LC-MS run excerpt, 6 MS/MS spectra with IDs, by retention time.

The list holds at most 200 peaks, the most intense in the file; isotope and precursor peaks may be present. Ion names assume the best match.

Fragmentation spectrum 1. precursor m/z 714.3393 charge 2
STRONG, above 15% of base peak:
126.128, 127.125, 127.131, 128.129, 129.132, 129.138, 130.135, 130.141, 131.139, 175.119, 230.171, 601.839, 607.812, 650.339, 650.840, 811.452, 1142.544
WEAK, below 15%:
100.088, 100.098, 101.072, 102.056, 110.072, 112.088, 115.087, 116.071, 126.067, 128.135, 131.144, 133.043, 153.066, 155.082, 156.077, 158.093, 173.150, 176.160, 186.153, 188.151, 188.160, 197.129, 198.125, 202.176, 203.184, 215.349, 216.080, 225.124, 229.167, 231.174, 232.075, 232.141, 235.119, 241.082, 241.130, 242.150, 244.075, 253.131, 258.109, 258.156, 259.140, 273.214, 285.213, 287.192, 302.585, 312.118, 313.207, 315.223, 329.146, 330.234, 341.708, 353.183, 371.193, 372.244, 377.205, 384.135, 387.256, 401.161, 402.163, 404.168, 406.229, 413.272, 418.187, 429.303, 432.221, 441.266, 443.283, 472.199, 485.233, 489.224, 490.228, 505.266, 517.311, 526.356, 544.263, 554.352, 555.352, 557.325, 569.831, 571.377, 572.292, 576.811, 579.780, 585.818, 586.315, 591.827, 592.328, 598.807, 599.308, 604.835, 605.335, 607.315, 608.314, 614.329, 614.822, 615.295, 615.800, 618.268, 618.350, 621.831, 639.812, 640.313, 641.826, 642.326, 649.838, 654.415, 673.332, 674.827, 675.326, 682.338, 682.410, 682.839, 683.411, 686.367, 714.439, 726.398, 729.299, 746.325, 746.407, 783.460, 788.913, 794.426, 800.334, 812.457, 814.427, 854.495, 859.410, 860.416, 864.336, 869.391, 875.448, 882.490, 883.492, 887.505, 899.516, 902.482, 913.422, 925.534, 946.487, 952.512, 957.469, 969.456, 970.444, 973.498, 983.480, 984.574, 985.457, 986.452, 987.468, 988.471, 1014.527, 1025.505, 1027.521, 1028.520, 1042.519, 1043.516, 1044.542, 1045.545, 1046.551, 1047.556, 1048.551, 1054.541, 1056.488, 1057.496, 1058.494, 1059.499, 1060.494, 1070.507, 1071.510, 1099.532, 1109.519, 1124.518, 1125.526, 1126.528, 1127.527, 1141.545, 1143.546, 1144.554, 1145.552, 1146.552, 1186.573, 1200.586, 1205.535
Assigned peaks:
  101.07 Imm-Q
  102.06 Imm-E
  112.09 Imm-R-17
  126.13 reporter
  127.13 reporter
  127.13 reporter
  128.13 reporter
  128.14 reporter
  129.13 reporter
  129.14 reporter
  130.14 reporter
  130.14 reporter
  131.14 reporter
  131.14 reporter
  133.04 Imm-C(cam)
  158.09 y1-17
  175.12 y1
  230.17 tag ion
  231.17 tag ion M+1
  258.16 y2-64
  377.21 b1
  418.19 y3-64
  441.27 b2-64
  489.22 y4-64
  490.23 y4-64 M+1
  505.27 b2
  554.35 b3-64
  555.35 b3-64 M+1
  618.27 y5-64
  618.35 b3
  682.34 precursor-64(2+)
  682.41 b4-64
  682.84 precursor-64(2+) M+1
  683.41 b4-64 M+1
  746.33 y6-64
  746.41 b4
  811.45 b5-64
  812.46 b5-64 M+1
  859.41 y7-64
  860.42 y7-64 M+1
  875.45 b5
  882.49 b6-64
  883.49 b6-64 M+1
  946.49 b6
  987.47 y8-64
  988.47 y8-64 M+1
  1042.52 b7-64
  1043.52 b7-64 M+1
Possible peptides:
* (tmt)-M(ox)QLQEAC(cam)M(ox)R (0.90)
Precursor error: +4.9 ppm

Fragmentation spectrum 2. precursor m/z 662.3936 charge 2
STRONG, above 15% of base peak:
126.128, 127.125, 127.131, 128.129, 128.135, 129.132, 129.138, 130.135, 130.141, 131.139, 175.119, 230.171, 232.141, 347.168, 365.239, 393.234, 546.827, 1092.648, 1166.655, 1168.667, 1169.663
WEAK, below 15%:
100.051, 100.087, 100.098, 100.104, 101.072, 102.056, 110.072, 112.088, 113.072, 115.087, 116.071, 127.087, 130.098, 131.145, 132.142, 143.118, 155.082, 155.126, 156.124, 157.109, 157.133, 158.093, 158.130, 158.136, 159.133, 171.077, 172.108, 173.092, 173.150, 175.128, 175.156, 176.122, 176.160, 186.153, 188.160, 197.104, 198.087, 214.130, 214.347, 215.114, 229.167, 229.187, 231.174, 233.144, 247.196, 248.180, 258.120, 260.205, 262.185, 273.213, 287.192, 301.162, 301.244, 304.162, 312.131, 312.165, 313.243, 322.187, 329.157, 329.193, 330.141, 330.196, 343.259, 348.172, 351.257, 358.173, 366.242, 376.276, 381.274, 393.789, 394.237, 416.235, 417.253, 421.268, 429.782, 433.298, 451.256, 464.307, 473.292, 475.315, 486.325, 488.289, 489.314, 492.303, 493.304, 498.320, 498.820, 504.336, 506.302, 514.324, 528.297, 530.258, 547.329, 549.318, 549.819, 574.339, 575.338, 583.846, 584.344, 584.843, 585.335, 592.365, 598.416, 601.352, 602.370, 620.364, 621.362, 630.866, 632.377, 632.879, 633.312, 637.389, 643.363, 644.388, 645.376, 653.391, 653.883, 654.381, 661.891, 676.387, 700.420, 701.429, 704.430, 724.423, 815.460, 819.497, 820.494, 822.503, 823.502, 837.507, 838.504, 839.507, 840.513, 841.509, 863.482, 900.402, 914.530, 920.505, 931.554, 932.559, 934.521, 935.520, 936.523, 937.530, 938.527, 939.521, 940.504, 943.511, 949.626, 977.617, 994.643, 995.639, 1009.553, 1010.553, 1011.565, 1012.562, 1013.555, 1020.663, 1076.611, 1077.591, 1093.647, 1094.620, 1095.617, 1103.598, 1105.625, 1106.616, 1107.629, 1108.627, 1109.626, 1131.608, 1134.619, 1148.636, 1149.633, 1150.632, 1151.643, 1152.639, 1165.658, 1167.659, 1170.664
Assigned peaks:
  101.07 Imm-Q
  112.09 Imm-R-17
  126.13 reporter
  127.13 reporter
  127.13 reporter
  128.13 reporter
  128.14 reporter
  129.13 reporter
  129.14 reporter
  130.14 reporter
  130.14 reporter
  131.14 reporter
  131.15 reporter
  132.14 reporter M+1
  157.11 y1-18
  158.09 y1-17
  175.12 y1
  176.12 y1 M+1
  214.13 y2-18
  215.11 y2-17
  230.17 tag ion
  231.17 tag ion M+1
  232.14 y2
  233.14 y2 M+1
  329.16 y3-18
  330.14 y3-17
  347.17 y3
  348.17 y3 M+1
  365.24 a1
  366.24 a1 M+1
  393.23 b1
  394.24 b1 M+1
  464.31 a2
  489.31 b4(2+)
  492.30 b2
  493.30 b2 M+1
  546.83 b5(2+)
  547.33 b5(2+) M+1
  592.37 a3
  601.35 internal QK(tmt)D
  620.36 b3
  621.36 b3 M+1
  653.39 precursor-18(2+)
  653.88 precursor-17(2+)
  654.38 precursor-17(2+) M+1
  700.42 internal VQK(tmt)D
  701.43 internal VQK(tmt)D M+1
  704.43 y4
  815.46 y5-17
  914.53 y6-17
  931.55 y6
  932.56 y6 M+1
  949.63 a4
  977.62 b4
  1092.65 b5
  1093.65 b5 M+1
Possible peptides:
* (tmt)-YVQK(tmt)DGR (0.99)
Precursor error: +1.1 ppm

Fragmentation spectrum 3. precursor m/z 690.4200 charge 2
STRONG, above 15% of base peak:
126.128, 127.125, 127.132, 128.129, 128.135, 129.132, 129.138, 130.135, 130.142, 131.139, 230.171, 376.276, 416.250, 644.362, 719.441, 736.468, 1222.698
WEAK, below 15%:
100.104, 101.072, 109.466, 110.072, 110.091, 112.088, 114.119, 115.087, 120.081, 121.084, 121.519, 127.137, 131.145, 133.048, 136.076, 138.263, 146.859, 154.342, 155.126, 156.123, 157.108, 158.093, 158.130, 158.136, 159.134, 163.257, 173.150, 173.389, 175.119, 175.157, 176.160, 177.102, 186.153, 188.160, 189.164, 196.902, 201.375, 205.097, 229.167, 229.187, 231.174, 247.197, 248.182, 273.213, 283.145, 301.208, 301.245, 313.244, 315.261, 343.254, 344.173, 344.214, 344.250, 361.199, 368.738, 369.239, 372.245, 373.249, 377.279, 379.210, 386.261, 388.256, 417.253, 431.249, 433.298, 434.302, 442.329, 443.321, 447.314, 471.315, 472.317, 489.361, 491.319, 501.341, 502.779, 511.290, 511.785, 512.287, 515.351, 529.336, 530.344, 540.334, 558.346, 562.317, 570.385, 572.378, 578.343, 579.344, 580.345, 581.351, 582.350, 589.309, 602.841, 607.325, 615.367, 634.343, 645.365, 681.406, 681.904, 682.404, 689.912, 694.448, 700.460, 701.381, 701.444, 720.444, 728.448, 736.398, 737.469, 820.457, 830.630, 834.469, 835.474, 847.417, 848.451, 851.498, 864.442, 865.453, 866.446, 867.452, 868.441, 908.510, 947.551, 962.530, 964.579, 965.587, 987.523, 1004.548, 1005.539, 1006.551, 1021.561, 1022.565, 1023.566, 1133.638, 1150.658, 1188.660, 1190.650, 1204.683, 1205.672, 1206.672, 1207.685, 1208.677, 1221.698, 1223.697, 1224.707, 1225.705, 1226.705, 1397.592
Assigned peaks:
  112.09 Imm-R-17
  120.08 Imm-F
  121.08 Imm-F M+1
  126.13 reporter
  127.13 reporter
  127.13 reporter
  127.14 reporter
  128.13 reporter
  128.14 reporter
  129.13 reporter
  129.14 reporter
  130.14 reporter
  130.14 reporter
  131.14 reporter
  131.15 reporter
  230.17 tag ion
  231.17 tag ion M+1
  361.20 internal GFR
  368.74 y4(2+)
  369.24 y4(2+) M+1
  376.28 y1
  377.28 y1 M+1
  388.26 a1
  416.25 b1
  417.25 b1 M+1
  501.34 a2
  502.78 b6(2+)
  515.35 y2-17
  529.34 b2
  644.36 b3
  645.37 b3 M+1
  681.41 precursor-18(2+)
  681.90 precursor-17(2+)
  682.40 precursor-17(2+) M+1
  701.38 b4
  719.44 y4-17
  720.44 y4-17 M+1
  736.47 y4
  737.47 y4 M+1
  820.46 a5
  834.47 y5-17
  835.47 y5-17 M+1
  848.45 b5
  851.50 y5
  947.55 y6-17
  964.58 y6
  965.59 y6 M+1
  987.52 b6-17
  1004.55 b6
Possible peptides:
* (tmt)-WLDGFRK(tmt) (0.99)
Precursor error: +9.2 ppm

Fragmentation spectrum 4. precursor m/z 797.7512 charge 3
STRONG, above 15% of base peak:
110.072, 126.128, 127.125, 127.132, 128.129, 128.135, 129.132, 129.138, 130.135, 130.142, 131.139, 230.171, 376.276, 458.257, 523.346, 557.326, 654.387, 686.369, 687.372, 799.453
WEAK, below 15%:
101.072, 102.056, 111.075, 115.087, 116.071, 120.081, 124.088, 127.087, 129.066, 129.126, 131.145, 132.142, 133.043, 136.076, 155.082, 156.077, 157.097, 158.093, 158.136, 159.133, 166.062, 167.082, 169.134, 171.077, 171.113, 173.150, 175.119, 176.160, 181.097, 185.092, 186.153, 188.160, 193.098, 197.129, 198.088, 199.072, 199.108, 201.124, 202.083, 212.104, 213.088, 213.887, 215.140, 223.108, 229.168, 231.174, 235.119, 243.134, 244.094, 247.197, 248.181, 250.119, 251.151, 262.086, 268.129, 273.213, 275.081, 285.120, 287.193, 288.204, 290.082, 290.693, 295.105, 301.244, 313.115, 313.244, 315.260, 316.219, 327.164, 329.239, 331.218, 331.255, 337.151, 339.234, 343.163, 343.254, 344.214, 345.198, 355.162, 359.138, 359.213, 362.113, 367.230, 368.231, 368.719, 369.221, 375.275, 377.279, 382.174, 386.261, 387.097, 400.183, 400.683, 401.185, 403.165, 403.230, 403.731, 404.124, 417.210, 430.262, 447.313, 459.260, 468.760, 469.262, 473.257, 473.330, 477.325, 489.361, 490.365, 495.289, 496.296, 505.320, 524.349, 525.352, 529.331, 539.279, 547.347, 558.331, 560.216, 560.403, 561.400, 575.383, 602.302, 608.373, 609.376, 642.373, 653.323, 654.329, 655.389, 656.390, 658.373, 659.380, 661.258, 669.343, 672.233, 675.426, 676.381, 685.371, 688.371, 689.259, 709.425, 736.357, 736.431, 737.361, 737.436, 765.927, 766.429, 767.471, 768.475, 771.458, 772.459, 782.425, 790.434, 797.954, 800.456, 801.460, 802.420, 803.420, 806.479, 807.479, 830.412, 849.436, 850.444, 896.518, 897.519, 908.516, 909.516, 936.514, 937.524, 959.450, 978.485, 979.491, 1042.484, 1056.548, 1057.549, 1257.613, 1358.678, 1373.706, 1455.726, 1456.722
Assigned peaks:
  102.06 Imm-E
  110.07 Imm-H
  111.08 Imm-H M+1
  120.08 Imm-F
  126.13 reporter
  127.13 reporter
  127.13 reporter
  128.13 reporter
  128.14 reporter
  129.13 reporter
  129.13 reporter
  129.14 reporter
  130.14 reporter
  130.14 reporter
  131.14 reporter
  131.15 reporter
  132.14 reporter M+1
  133.04 Imm-C(cam)
  171.11 internal PT-28
  181.10 internal PT-18
  199.11 internal PT
  202.08 internal SN
  215.14 internal EI-28
  230.17 tag ion
  231.17 tag ion M+1
  235.12 internal HP
  243.13 internal EI
  251.15 internal IH
  262.09 internal C(cam)E-28
  275.08 internal NC(cam)
  290.08 internal C(cam)E
  316.22 a1
  343.16 internal NVE
  344.21 b1
  362.11 internal SNC(cam)
  376.28 y1
  377.28 y1 M+1
  400.18 internal PTSN
  403.17 internal C(cam)EI
  404.12 internal NC(cam)E
  430.26 a2
  458.26 b2
  459.26 b2 M+1
  468.76 b6(2+)
  469.26 b6(2+) M+1
  523.35 y2
  524.35 y2 M+1
  525.35 y2 M+2
  529.33 a3
  557.33 b3
  558.33 b3 M+1
  560.22 internal PTSNC(cam)
  654.39 y3
  655.39 y3 M+1
  656.39 y3 M+2
  658.37 a4
  659.38 a4 M+1
  669.34 b4-17
  686.37 b4
  687.37 b4 M+1
  688.37 b4 M+2
  689.26 internal PTSNC(cam)E
  767.47 y4
  768.48 y4 M+1
  771.46 a5
  772.46 a5 M+1
  782.43 b5-17
  799.45 b5
  800.46 b5 M+1
  801.46 b5 M+2
  896.52 y5
  897.52 y5 M+1
  908.52 a6
  909.52 a6 M+1
  936.51 b6
  937.52 b6 M+1
  1056.55 y6
  1057.55 y6 M+1
  1257.61 y8
  1358.68 y9
  1455.73 y10
  1456.72 y10 M+1
Possible peptides:
* (tmt)-NNVEIHPTSNC(cam)EIMFK(tmt) (0.99)
Precursor error: +7.9 ppm

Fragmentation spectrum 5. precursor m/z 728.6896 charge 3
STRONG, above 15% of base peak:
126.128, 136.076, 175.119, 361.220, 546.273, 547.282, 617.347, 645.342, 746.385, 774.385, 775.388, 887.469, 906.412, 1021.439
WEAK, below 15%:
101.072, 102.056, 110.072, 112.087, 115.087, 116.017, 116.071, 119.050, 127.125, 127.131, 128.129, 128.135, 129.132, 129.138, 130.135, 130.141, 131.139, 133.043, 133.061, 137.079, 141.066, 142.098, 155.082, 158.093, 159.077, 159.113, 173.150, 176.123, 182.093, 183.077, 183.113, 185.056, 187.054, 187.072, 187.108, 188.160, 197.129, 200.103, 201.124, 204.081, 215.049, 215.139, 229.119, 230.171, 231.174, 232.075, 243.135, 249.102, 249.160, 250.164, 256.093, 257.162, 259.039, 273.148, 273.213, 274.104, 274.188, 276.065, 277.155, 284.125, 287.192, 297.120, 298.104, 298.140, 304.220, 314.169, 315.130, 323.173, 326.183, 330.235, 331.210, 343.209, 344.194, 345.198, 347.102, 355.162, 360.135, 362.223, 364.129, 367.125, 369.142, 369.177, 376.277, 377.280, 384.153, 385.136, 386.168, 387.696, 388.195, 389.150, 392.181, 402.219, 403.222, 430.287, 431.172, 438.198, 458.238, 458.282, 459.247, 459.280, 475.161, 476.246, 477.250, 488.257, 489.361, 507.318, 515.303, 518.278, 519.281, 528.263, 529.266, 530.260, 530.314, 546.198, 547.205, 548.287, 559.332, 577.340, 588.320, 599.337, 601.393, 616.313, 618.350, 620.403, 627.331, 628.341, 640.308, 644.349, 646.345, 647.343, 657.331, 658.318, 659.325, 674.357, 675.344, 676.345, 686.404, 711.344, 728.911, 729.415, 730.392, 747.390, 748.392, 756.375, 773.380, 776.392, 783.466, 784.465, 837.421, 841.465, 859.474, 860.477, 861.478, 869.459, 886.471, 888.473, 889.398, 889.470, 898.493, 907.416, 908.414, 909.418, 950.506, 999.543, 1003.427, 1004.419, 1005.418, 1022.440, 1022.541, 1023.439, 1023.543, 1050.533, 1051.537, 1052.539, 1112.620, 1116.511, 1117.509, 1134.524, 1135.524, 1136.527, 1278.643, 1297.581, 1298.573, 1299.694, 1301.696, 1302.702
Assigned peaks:
  101.07 Imm-Q
  102.06 Imm-E
  112.09 Imm-R-17
  126.13 reporter
  127.13 reporter
  127.13 reporter
  128.13 reporter
  128.14 reporter
  129.13 reporter
  129.14 reporter
  130.14 reporter
  130.14 reporter
  131.14 reporter
  133.04 Imm-C(cam)
  136.08 Imm-Y
  137.08 Imm-Y M+1
  158.09 y1-17
  159.08 internal AD-28
  159.11 internal SV-28
  175.12 y1
  176.12 y1 M+1
  187.07 internal AD
  187.11 internal SV
  200.10 internal AQ
  201.12 internal VE-28
  204.08 internal C(cam)A-28
  215.14 internal EL-28
  229.12 internal VE
  230.17 tag ion
  231.17 tag ion M+1
  232.08 internal C(cam)A
  243.14 internal EL
  249.16 internal LY-28
  250.16 internal LY-28 M+1
  256.09 internal ADS-18
  257.16 y2-17
  274.10 internal ADS
  274.19 y2
  276.07 internal DC(cam)
  277.16 internal LY
  287.19 b1
  315.13 internal QAD
  343.21 y3-18
  344.19 y3-17
  347.10 internal DC(cam)A
  360.14 internal C(cam)AQ
  361.22 y3
  362.22 y3 M+1
  386.17 internal AQAD
  389.15 internal LDC(cam)
  392.18 internal YLD
  402.22 b2
  403.22 b2 M+1
  431.17 internal C(cam)AQA
  458.24 y4-18
  475.16 internal DC(cam)AQ
  476.25 y4
  477.25 y4 M+1
  518.28 a4
  519.28 internal ELYL
  528.26 b4-18
  529.27 b4-18 M+1
  530.26 y5-17
  546.27 b4
  547.28 b4 M+1
  548.29 b4 M+2
  617.35 a5
  618.35 a5 M+1
  627.33 b5-18
  628.34 b5-18 M+1
  645.34 b5
  646.35 b5 M+1
  647.34 b5 M+2
  657.33 y6-18
  658.32 y6-17
  659.33 y6-17 M+1
  675.34 y6
  676.35 y6 M+1
  746.39 y7
  747.39 y7 M+1
  748.39 y7 M+2
  756.38 b6-18
  774.39 b6
  775.39 b6 M+1
  776.39 b6 M+2
  859.47 a7
  860.48 a7 M+1
  861.48 a7 M+2
  869.46 b7-18
  887.47 b7
  888.47 b7 M+1
  889.47 b7 M+2
  906.41 y8
  907.42 y8 M+1
  908.41 y8 M+2
  909.42 y8 M+3
  1003.43 y9-18
  1004.42 y9-17
  1005.42 y9-17 M+1
  1021.44 y9
  1022.44 y9 M+1
  1022.54 a8
  1023.44 y9 M+2
  1023.54 a8 M+1
  1050.53 b8
  1051.54 b8 M+1
  1052.54 b8 M+2
  1116.51 y10-18
  1117.51 y10-18 M+1
  1134.52 y10
  1135.52 y10 M+1
  1136.53 y10 M+2
  1278.64 b10
  1297.58 y11
Possible peptides:
* (tmt)-GDGSVELYLDC(cam)AQADSVR (0.99)
Precursor error: +4.7 ppm

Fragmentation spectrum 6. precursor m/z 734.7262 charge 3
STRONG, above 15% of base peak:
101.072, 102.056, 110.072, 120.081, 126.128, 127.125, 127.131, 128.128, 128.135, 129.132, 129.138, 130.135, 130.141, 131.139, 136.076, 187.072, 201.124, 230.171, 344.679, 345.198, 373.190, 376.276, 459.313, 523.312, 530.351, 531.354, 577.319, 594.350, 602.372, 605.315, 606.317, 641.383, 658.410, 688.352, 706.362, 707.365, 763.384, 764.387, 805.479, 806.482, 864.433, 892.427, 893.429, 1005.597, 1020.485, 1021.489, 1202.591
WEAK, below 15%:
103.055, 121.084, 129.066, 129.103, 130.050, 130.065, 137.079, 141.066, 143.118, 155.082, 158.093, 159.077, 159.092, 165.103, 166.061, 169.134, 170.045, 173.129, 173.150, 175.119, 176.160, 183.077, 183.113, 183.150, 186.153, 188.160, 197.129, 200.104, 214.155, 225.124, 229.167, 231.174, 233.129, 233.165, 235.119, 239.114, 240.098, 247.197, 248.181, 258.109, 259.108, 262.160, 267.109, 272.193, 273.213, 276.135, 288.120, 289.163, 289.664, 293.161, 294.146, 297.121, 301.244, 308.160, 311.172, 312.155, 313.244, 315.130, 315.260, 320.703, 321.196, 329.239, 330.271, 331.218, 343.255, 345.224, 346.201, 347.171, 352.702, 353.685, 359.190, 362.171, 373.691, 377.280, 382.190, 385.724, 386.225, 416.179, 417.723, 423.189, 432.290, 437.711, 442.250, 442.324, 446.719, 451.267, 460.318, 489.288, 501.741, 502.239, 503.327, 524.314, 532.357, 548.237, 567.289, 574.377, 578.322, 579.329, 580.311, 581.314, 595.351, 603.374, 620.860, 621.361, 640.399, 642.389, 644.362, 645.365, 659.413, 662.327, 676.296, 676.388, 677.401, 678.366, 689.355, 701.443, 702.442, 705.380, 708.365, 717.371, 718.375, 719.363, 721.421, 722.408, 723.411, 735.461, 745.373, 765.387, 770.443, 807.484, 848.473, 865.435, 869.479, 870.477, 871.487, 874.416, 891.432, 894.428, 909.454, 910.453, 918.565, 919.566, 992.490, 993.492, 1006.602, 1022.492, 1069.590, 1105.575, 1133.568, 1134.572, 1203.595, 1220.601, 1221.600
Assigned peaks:
  101.07 Imm-Q
  102.06 Imm-E
  120.08 Imm-F
  121.08 Imm-F M+1
  126.13 reporter
  127.13 reporter
  127.13 reporter
  128.13 reporter
  128.14 reporter
  129.13 reporter
  129.14 reporter
  130.14 reporter
  130.14 reporter
  131.14 reporter
  136.08 Imm-Y
  137.08 Imm-Y M+1
  141.07 internal TG-18
  159.08 internal TG
  173.13 internal IS-28
  183.11 internal IS-18
  187.07 internal GE
  200.10 internal QA
  201.12 internal IS
  230.17 tag ion
  231.17 tag ion M+1
  240.10 internal EQ-18
  258.11 internal EQ
  262.16 y2(2+)
  276.14 internal FQ
  288.12 internal TGE
  289.16 y3-17(2+)
  289.66 y3-17(2+) M+1
  297.12 internal GEQ-18
  315.13 internal GEQ
  345.20 b1
  346.20 b1 M+1
  347.17 internal FQA
  362.17 internal PYT
  376.28 y1
  377.28 y1 M+1
  416.18 internal TGEQ
  442.25 b2
  459.31 y2-64
  460.32 y2-64 M+1
  523.31 y2
  524.31 y2 M+1
  530.35 y3-64
  531.35 y3-64 M+1
  532.36 y3-64 M+2
  548.24 internal PYTGE
  577.32 a3
  578.32 a3 M+1
  579.33 a3 M+2
  594.35 y3
  595.35 y3 M+1
  605.32 b3
  606.32 b3 M+1
  658.41 y4-64
  659.41 y4-64 M+1
  676.30 internal PYTGEQ
  678.37 a4
  688.35 b4-18
  689.36 b4-18 M+1
  705.38 y4-17
  706.36 b4
  707.37 b4 M+1
  708.37 b4 M+2
  722.41 y4
  723.41 y4 M+1
  745.37 b5-18
  763.38 b5
  764.39 b5 M+1
  765.39 b5 M+2
  805.48 y5-64
  806.48 y5-64 M+1
  807.48 y5-64 M+2
  864.43 a6
  865.44 a6 M+1
  869.48 y5
  870.48 y5 M+1
  871.49 y5 M+2
  874.42 b6-18
  892.43 b6
  893.43 b6 M+1
  894.43 b6 M+2
  918.57 y6-64
  919.57 y6-64 M+1
  992.49 a7
  993.49 a7 M+1
  1005.60 y7-64
  1006.60 y7-64 M+1
  1020.49 b7
  1021.49 b7 M+1
  1022.49 b7 M+2
  1069.59 y7
  1105.58 a8
  1133.57 b8
  1134.57 b8 M+1
  1202.59 b9-18
  1203.60 b9-18 M+1
  1220.60 b9
  1221.60 b9 M+1
Possible peptides:
* (tmt)-DPYTGEQISLFQAM(ox)K(tmt) (0.99)
Precursor error: +5.6 ppm

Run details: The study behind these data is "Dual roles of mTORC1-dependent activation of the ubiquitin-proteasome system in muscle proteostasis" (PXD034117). Organism(s): Mus musculus. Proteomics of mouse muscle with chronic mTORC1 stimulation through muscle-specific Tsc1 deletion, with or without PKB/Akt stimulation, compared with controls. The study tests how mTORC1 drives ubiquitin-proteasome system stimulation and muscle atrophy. Peptides were produced with trypsin as the protease. Which instrument? Q Exactive HF.